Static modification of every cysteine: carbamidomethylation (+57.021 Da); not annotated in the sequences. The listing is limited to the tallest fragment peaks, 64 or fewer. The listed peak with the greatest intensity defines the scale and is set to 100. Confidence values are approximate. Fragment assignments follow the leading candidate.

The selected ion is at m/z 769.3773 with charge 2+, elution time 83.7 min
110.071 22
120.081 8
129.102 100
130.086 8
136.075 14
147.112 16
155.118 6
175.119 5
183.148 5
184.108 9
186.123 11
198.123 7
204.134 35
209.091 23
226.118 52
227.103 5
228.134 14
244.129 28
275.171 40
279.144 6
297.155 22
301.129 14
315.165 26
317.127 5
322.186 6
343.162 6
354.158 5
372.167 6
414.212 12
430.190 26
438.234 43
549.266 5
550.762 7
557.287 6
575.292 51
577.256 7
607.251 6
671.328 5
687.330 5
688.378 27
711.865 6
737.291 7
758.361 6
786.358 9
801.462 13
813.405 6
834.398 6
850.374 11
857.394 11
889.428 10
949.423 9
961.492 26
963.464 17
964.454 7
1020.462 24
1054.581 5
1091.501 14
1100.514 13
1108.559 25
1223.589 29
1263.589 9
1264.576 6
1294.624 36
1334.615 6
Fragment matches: y1 (147.112), y2 (204.134), y3 (275.171), y4 (438.234), y5 (575.292), y6 (688.378), y7 (801.462), y8 (961.492), y9 (1108.559), y10 (1223.589), y11 (1294.624), y12^2 (711.865), b2 (244.129), b3 (315.165), b4 (430.190), b5 (577.256), b6 (737.291), b7 (850.374), b8 (963.464), b9 (1100.514), b9^2 (550.762), b10 (1263.589), b11 (1334.615), y1-H2O (129.102), y1-NH3 (130.086), y2-H2O (186.123), b2-H2O (226.118), b2-NH3 (227.103), b3-H2O (297.155), a5 (549.266), int. HY (301.129), int. HYA (372.167), int. IHY (414.212), H immonium (110.071), F immonium (120.081), Y immonium (136.075)
Candidate peptides: {"DKADFCIIHYAGK": "99%"}
Matched intensity: 77%
Bonds covered: 12 of 12
Precursor neutral mass: 1536.740 Da
Stretches of unproven order: none

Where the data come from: The sample comes from Mus musculus. Conditions of this sample: material: whole brain lysate immunoprecipitate; treatment: anti-Gαo IP, GDP; dose: 100 µM nucleotide; extract: gel plug in-gel tryptic digest. Digestion of the proteins employed trypsin. Which instrument? Q Exactive Plus.